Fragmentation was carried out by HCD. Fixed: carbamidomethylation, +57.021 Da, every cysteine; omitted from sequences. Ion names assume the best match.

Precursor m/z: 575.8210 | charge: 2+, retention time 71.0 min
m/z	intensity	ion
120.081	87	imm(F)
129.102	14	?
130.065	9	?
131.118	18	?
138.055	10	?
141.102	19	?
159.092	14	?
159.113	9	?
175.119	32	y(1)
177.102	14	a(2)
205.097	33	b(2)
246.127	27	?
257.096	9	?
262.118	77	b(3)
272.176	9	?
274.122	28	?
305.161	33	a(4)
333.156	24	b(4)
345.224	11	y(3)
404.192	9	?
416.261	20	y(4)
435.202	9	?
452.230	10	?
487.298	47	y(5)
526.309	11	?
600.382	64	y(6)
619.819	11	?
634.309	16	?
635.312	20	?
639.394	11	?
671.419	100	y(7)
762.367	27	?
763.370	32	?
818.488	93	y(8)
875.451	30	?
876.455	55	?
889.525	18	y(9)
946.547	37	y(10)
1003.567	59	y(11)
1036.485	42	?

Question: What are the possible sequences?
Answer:
  FGGAFALAAGLR	secure, 99%

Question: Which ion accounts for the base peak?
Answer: The signal at m/z 671.419 is annotated y(7): the last 7 residues (ALAAGLR), charge 1+.

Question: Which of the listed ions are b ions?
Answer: b2, b3 and b4.

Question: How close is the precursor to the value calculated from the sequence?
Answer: The theoretical m/z is 575.8220, which gives an error of -1.8 ppm.

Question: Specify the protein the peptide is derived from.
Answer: Nicotinate phosphoribosyltransferase (NAPRT, Q6XQN6), residues 50 to 61.